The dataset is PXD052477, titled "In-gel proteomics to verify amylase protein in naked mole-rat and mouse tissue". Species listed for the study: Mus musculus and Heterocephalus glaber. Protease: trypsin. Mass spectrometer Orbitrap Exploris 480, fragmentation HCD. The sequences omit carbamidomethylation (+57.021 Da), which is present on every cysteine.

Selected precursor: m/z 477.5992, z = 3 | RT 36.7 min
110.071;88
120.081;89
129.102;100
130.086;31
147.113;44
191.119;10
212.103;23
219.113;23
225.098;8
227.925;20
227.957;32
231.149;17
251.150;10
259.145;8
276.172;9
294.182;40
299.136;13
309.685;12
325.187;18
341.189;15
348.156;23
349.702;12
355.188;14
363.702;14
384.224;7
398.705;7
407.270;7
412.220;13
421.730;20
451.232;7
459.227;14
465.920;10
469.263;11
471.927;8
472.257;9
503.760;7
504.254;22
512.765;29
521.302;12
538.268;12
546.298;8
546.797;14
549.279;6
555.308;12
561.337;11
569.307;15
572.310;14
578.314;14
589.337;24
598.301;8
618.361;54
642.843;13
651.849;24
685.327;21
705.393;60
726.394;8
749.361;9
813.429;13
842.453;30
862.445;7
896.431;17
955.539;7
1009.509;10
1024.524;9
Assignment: KFAELHSPNIFK, probability 0.99
PTMs: none
Formula: C68H103N17O17
Error: +2.8 ppm
Explained intensity: 80%
Bonds covered: 9 of 11
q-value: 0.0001
Observed mass: 1429.776 Da
Residues whose order the peaks leave open: A3-E4, P8-N9
Peak labels:
ion	m/z
y1-H2O+	129.102
immonium F	120.081
immonium H	110.071
y6+	705.393
y5+	618.361
y1+	147.113
y2+	294.182
y1-NH3+	130.086
y7+	842.453
b9++	512.765
b5+	589.337
y11++	651.849
internal FAE	348.156
internal FA	219.113
internal PN	212.103
b9-NH3++	504.254
y7++	421.730
internal PNI	325.187
b10++	569.307
b5-NH3+	572.310
b4-NH3+	459.227
y10++	578.314
b6-NH3++	355.188
b6++	363.702
b11++	642.843
internal SPNI	412.220
b7+	813.429
internal SPN	299.136
y5++	309.685
y8-H2O++	469.263
a5+	561.337
internal FA-CO	191.119
internal LH	251.150
b2+	276.172
internal PNIF	472.257
b9+	1024.524
b2-NH3+	259.145
p-NH3+++	471.927
internal HS	225.098
b6+	726.394
y3+	407.270
internal AELH	451.232
b9-H2O++	503.760
b7-NH3++	398.705
y8+	955.539